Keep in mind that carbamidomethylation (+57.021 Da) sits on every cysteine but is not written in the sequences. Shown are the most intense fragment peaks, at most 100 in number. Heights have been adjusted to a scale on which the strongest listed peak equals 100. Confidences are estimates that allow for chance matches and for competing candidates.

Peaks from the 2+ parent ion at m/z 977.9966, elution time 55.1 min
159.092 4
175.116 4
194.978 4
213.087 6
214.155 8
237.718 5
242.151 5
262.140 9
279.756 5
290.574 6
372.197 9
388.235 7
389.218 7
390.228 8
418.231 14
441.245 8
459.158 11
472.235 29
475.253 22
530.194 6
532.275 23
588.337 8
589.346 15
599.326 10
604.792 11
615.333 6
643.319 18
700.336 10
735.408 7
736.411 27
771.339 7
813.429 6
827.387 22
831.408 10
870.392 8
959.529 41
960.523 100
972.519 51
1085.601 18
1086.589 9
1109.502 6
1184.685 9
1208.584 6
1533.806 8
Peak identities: 532.28 -> y5, 972.52 -> y9, 1085.60 -> y10, 530.19 -> b5, 771.34 -> b7
Sequence: APDMDQLVLPSKQPSSNK, 90%
Modified residues: none
Formula: C83H139N23O29S
Precursor error: -2.2 ppm
Intensity explained: 17%
Cleavages seen: 5 of 17
From protein: Mitochondrial amidoxime reducing component 2 (MTARC2, Q969Z3)
Residues: 127-144
Measured neutral mass: 1953.979 Da
Order taken from the database: A1-D5, Q6-L7, P10-Q13, P14-K18

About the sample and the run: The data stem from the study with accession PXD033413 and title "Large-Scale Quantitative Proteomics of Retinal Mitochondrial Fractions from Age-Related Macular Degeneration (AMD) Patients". Derived from Homo sapiens. Experimental condition: material: retinal pigment epithelium, organelle-enriched fraction; clinical group: early AMD (Minnesota Grading System stage 2). Peptides were generated by digestion with trypsin. The spectra were recorded on Orbitrap Fusion Lumos.